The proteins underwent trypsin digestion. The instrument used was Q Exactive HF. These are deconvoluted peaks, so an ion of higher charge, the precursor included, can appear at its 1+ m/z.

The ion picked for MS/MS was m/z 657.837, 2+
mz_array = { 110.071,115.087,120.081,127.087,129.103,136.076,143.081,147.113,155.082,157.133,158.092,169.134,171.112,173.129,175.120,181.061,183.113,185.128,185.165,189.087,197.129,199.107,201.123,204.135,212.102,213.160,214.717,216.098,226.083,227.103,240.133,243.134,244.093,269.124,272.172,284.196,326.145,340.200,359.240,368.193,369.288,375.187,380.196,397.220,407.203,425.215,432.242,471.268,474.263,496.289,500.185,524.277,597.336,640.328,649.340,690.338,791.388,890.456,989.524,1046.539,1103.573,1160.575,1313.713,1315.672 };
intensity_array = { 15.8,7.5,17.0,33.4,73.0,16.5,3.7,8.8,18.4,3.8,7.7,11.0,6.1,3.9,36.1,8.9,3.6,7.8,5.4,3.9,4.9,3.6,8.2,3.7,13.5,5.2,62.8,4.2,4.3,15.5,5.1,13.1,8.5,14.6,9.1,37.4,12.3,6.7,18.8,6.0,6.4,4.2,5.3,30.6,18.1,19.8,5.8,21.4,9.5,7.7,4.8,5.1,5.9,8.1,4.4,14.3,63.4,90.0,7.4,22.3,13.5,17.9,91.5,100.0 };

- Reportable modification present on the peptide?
  None to report.

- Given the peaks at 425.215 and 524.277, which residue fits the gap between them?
  It works out to 99.062, which fits valine (V) (residue mass 99.068).

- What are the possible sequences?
  GPGGGVVTTDDALR - firm, 99%

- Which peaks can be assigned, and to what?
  {"127.09": "a2", "155.08": "b2", "158.09": "y1-NH3", "175.12": "y1", "212.10": "b3", "269.12": "b4", "326.15": "b5", "359.24": "y3", "368.19": "internal PGGGV", "397.22": "a6", "407.20": "b6-H2O", "425.22": "b6", "474.26": "y4", "496.29": "a7", "524.28": "b7", "690.34": "y6", "791.39": "y7", "890.46": "y8", "989.52": "y9", "1046.54": "y10", "1103.57": "y11", "1160.58": "y12"}

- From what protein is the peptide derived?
  NAD(P)-binding domain-containing protein (LOC100821004, I1HKH5), residues 174 to 187.